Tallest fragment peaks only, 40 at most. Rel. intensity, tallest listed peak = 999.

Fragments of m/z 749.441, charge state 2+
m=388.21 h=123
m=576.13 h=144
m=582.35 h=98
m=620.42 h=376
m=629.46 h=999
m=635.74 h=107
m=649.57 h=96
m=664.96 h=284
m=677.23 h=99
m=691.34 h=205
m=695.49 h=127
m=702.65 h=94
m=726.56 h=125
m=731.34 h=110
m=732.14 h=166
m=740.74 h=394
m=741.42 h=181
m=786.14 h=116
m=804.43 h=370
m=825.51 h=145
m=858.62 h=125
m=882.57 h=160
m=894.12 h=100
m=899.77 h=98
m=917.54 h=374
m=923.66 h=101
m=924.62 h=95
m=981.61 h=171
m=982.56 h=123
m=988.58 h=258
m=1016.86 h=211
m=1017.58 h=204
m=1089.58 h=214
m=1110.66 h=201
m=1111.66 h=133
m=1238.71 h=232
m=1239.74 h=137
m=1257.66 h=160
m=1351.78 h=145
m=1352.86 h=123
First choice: RTVAVNLAGVEGALK
Probability correct: 98%
Elemental formula: C65H116N20O20; Calculated monoisotopic mass: 1496.8675 Da; Explained intensity: 27%; Stretches of unproven order: R1-A8, G12-A13
Assigned peaks: 388.21 (y_4), 825.51 (b_8), 882.57 (b_9), 981.61 (b_10), 1110.66 (b_11), 1238.71 (b_13), 1351.78 (b_14), 740.74 (precursor-H2O^2), 982.56 (b_10 isotope), 1111.66 (b_11 isotope), 1239.74 (b_13 isotope), 1352.86 (b_14 isotope)

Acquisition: Conditions of this sample: run type: fraction series; organism: Methanosaeta and Candidatus Velamenicoccus archaeovorus (enrichment culture); material: cells; medium: methanogenic medium with limonene as carbon source; fraction: gel slice 10. Proteolytic enzyme: trypsin. The spectra come from LTQ Orbitrap Velos, and fragmentation was by CID. Fragment masses are of low resolution, good to about 0.5 m/z.